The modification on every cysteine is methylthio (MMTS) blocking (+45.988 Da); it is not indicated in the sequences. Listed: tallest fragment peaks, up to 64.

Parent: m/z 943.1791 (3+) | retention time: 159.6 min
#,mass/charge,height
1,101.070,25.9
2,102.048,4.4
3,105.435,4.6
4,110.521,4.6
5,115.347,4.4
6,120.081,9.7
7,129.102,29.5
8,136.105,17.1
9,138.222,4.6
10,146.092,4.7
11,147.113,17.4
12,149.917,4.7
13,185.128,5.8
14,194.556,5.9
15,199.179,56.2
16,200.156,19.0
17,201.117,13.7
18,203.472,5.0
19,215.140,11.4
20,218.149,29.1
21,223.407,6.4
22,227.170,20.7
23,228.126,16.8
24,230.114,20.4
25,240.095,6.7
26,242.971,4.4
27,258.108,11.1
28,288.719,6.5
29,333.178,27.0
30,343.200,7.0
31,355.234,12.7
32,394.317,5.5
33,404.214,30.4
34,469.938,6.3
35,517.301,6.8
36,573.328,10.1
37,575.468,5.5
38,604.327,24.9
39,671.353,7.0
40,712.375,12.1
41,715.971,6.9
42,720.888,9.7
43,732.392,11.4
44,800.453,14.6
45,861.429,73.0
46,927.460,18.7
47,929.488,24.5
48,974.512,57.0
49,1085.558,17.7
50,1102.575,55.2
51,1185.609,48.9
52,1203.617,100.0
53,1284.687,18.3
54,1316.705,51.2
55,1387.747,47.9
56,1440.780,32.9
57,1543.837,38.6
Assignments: y1 +K at 147.113 | y2 +A at 218.149 | y5 +VAE at 517.301 | y6 +S at 604.327 | y7 +Q at 732.392 | y8 +E at 861.429 | y9 +I at 974.512 | y10 +Q at 1102.575 | y11 +T at 1203.617 | y12 +L at 1316.705 | y13 +A at 1387.747 | y15 +GV at 1543.837 | b5 at 573.328 | b7 +NL at 800.453 | b8 +E at 929.488 | b10 +QQ at 1185.609 | b11 +V at 1284.687 | b12++ +G at 671.353 | b13 +V at 1440.780 | b13++ at 720.888 | y1-H2O at 129.102 | y10-NH3 at 1085.558 | b4-NH3++ at 228.126 | b13-NH3++ at 712.375 | int. AL at 185.128 | int. LT at 215.140 | int. TQ at 230.114 | int. EQ at 258.108 | int. LTQ at 343.200 | imm. Q at 101.070
Matches:
1. KTELTNLEQQVGVALTQIEQSVAEAK: probable
Modified residues: none
Formula: C121H207N33O44
Intensity explained: 73%
From protein: 40S ribosomal protein S7 (PSON_ATCC_30995.1.T0380123, A0A8S1MNR1)
Residues: 9-34
Neutral mass: 2826.515 Da
Residues whose order the peaks leave open: K1-T5, N6-L7, V22-E24

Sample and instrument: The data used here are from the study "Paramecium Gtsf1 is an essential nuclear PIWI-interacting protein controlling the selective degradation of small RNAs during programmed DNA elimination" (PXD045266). The sample under study is from Paramecium triaurelia. Conditions of this sample: strain: 51; material: whole cells; time: about 1.5 h before onset of autogamy; extract: anti-FLAG immunoprecipitation. enzyme=trypsin. Instrument of acquisition: LTQ Orbitrap Elite.